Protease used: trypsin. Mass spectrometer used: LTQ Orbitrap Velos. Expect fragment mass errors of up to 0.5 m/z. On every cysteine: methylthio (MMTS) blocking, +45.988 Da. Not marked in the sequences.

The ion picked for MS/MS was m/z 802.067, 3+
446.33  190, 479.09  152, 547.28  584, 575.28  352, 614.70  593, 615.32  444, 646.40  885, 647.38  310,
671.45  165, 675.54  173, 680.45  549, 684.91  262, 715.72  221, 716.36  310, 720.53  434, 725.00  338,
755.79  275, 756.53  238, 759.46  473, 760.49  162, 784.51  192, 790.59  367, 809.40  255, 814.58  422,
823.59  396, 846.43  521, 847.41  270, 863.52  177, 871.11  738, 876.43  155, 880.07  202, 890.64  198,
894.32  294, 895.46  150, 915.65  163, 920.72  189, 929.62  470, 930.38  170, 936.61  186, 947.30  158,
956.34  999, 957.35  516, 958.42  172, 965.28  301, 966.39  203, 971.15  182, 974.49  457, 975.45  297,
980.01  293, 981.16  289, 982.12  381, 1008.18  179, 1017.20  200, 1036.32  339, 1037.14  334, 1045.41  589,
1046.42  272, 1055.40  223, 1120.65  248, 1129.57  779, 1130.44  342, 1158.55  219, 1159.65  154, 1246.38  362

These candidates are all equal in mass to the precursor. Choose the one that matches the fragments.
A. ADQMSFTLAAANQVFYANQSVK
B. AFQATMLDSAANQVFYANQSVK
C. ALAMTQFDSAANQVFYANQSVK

Choose A, ADQMSFTLAAANQVFYANQSVK.

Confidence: probable, 90%
Identified fragments: b4 (446.33) | y5 (575.28) | y6 (646.40) | y6 M+1 (647.38) | b13 2+ (675.54) | y12 2+ (684.91) | y13 2+ (720.53) | b14 2+ (725.00) | y14 2+ (755.79) | y7 (809.40) | b16-H2O 2+ (871.11) | b8-H2O (876.43) | b16 2+ (880.07) | b8 (894.32) | b8 M+1 (895.46) | b17 2+ (915.65) | y17 2+ (936.61) | y8 (956.34) | y8 M+1 (957.35) | b9 (965.28) | b9 M+1 (966.39) | y18-H2O 2+ (971.15) | y18 2+ (980.01) | b10 or b19 2+ (1036.32) | y19 2+ (1045.41) | y9 (1055.40) | b21-H2O 2+ (1120.65) | b21 2+ (1129.57)